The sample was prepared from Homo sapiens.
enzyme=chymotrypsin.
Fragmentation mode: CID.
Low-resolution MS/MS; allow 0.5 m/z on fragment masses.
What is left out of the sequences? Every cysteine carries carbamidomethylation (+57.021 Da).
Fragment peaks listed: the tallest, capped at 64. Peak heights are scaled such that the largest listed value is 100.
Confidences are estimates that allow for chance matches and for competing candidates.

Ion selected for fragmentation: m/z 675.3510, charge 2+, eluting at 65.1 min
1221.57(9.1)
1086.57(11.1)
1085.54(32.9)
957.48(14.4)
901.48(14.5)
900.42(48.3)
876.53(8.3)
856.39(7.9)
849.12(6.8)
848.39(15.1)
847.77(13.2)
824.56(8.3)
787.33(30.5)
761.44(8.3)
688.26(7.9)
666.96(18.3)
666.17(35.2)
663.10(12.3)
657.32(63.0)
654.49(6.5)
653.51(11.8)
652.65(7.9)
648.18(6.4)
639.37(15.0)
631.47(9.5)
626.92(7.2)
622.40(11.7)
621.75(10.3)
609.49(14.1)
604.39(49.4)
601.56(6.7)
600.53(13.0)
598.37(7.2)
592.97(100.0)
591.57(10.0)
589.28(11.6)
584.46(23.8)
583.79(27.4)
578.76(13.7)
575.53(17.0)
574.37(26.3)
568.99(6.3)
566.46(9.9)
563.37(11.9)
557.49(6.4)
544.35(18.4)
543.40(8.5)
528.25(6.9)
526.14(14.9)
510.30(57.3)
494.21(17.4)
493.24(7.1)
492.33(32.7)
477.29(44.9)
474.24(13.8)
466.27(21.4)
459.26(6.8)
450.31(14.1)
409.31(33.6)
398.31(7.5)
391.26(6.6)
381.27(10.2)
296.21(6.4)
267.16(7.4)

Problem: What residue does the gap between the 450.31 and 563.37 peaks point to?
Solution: The two peaks differ by 113.06; this matches leucine or isoleucine (L/I), residue mass 113.08.

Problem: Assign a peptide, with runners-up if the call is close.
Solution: KDDDDVVIGKVF
ID confidence: 99%
Also possible: none in contention

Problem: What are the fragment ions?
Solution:
592.97	b11^2
900.42	b8
666.17	prec-18^2
1085.54	b10
787.33	b7
901.48	b8 isotope
957.48	b9
450.31	y4
474.24	b4
563.37	y5
589.28	b5
1086.57	b10 isotope
381.27	y7^2
1221.57	y11
543.40	b10^2
876.53	y8
761.44	y7
688.26	b6

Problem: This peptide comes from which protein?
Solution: Actin-related protein 2/3 complex subunit 2 (ARPC2, O15144), residues 170 to 181.

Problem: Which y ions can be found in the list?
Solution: y4, y5, y7, y8 and y11.

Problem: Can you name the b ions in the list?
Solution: b4, b5, b6, b7, b8, b9, b10 and b11.

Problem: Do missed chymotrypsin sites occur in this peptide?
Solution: Missed cleavages: none.